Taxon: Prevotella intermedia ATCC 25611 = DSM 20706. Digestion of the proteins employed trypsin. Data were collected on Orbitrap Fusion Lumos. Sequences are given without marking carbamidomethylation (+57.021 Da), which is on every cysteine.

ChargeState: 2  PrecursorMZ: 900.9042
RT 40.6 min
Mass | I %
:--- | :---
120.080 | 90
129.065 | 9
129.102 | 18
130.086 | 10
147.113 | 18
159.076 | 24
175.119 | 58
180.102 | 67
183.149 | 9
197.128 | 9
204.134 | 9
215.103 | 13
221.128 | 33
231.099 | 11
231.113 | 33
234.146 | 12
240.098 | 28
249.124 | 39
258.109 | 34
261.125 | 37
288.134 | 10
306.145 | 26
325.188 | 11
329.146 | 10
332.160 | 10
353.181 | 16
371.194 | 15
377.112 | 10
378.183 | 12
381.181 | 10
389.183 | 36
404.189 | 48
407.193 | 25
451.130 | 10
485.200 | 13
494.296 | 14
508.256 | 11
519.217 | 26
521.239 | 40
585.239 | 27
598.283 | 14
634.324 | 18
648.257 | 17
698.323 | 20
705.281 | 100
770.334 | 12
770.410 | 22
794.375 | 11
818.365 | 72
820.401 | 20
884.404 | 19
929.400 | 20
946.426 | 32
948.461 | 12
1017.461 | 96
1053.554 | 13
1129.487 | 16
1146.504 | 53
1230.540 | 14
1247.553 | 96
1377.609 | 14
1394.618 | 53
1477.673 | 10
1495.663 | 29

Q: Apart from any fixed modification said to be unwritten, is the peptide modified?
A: Negative.

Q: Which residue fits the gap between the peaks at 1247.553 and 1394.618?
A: The spacing comes out at 147.065. That corresponds to phenylalanine (F), residue mass 147.068.

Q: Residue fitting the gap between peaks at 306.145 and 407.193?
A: The gap comes to 101.048. The residue that fits is threonine (T), residue mass 101.048.

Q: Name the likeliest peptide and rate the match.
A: {"SAFTFTEAQLGEDNDR": "99%"}

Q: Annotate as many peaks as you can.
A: 120.080 immonium F; 159.076 b2; 175.119 y1; 221.128 internal FT-CO; 231.099 internal TE; 231.113 internal FT-H2O; 249.124 internal FT; 288.134 b3-H2O; 306.145 b3; 329.146 internal EAQ; 389.183 b4-H2O; 404.189 y3; 407.193 b4; 519.217 y4; 648.257 y5; 705.281 y6; 818.365 y7; 929.400 y8-NH3; 946.426 y8; 1017.461 y9; 1129.487 y10-NH3; 1146.504 y10; 1247.553 y11; 1394.618 y12; 1495.663 y13

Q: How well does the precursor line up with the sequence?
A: By calculation the m/z is 900.9054, which means an error of -1.3 ppm.